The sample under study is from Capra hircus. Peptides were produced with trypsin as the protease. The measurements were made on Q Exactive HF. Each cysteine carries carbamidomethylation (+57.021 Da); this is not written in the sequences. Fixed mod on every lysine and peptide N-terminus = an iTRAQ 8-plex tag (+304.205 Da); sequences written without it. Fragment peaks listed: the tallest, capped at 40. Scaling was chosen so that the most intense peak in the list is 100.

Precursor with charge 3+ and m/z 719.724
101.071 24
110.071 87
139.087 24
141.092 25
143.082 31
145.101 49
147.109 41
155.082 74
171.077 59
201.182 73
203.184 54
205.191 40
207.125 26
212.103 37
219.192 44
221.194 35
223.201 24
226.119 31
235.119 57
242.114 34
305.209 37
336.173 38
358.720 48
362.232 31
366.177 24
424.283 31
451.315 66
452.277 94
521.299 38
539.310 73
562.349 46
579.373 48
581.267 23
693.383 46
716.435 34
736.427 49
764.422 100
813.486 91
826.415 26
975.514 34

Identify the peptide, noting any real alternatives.
FSPGAPGGPGSQPHQK (confidence 0.99)

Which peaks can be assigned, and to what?
- 101.071: Q immonium
- 110.071: H immonium
- 155.082: internal PG
- 207.125: internal PH-28
- 212.103: internal PGG
- 226.119: internal QP
- 235.119: internal PH
- 242.114: internal SPG
- 305.209: whole tag
- 358.720: y3^2
- 366.177: internal PGGPG
- 424.283: a1
- 451.315: y1
- 452.277: b1
- 521.299: b2-18
- 539.310: b2
- 562.349: y2-17
- 579.373: y2
- 693.383: b4
- 716.435: y3
- 736.427: a5
- 764.422: b5
- 813.486: y4
- 975.514: b8

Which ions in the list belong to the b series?
b1, b2, b4, b5 and b8.

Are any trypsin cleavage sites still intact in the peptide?
Zero missed sites.